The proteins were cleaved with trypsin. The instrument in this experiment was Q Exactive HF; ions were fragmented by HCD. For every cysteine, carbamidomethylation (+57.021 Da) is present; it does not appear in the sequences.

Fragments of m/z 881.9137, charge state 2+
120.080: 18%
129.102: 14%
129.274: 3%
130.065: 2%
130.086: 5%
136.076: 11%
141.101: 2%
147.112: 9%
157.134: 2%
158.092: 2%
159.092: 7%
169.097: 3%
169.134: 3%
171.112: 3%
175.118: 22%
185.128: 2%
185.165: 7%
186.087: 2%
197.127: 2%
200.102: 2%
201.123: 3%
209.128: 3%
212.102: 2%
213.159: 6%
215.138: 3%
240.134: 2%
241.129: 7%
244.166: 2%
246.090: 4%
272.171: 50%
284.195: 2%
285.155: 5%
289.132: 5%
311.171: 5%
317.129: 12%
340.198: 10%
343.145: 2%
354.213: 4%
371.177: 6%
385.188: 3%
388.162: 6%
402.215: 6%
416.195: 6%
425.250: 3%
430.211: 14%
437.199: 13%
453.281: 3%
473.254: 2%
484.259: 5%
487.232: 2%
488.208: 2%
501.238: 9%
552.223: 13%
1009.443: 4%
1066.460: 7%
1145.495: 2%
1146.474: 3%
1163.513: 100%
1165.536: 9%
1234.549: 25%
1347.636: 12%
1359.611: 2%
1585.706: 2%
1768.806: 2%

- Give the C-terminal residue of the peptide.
  It is arginine (R).

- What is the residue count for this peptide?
  Peptide length = 18 residues.

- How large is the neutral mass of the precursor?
  Using (m/z − 1.00728) × 2, the mass is 1761.813 Da.

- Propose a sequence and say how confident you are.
  VAGGMLAPGGTLADDMMR (99%)

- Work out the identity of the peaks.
  175.118,y_1
437.199,y_3
552.223,y_4
1009.443,y_9
1066.460,y_10
1163.513,y_11
1234.549,y_12
1347.636,y_13
171.112,b_2
285.155,b_4
416.195,b_5
158.092,y_1-NH3
289.132,y_2-NH3
1145.495,y_11-H2O
141.101,int AP-CO
157.134,int LA-CO
169.097,int AP
185.128,int LA
186.087,int AGG
197.127,int TL-H2O
212.102,int PGG
215.138,int TL
246.090,int GGM
317.129,int AGGM

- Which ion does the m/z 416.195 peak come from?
  That peak, m/z 416.195, is b_5: the first 5 residues (VAGGM), charge 1+.

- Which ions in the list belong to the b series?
  b2, b4 and b5.

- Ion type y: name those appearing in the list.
  y1, y3, y4, y9, y10, y11, y12 and y13.